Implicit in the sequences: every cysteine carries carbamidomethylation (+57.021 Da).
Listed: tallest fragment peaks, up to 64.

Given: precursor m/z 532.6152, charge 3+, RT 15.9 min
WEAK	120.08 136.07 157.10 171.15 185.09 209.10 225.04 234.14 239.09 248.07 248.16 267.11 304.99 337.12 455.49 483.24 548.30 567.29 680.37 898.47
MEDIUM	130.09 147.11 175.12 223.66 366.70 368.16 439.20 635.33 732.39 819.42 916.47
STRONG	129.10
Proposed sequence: LKTEHAPSPSSGGTVK (90%)
PTMs: none
Calculated mass: 1594.8315 Da
Error: -4.8 ppm
Intensity explained: 69%
Cleavages seen: 6 of 15
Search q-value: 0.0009
Protein: Cyclin-dependent kinase 13 (Cdk13, Q69ZA1)
Location: 519-534
Species: Mus musculus
Order not shown by the fragments: L1-A6, S11-V15
Assigned peaks:
* 129.10 = y1-18
* 130.09 = y1-17
* 147.11 = y1
* 366.70 = y8^2
* 368.16 = TEH internal
* 439.20 = TEHA internal
* 548.30 = y6
* 635.33 = y7
* 680.37 = b6
* 732.39 = y8
* 819.42 = y9
* 898.47 = y10-18
* 916.47 = y10

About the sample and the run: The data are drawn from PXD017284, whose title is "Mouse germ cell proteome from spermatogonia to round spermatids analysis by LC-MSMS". Organism: Mus musculus. Sample conditions: material: male germ cells; fraction: fraction 2. The protein sample was treated with trypsin for digestion. Run on Q Exactive HF, fragmented with HCD.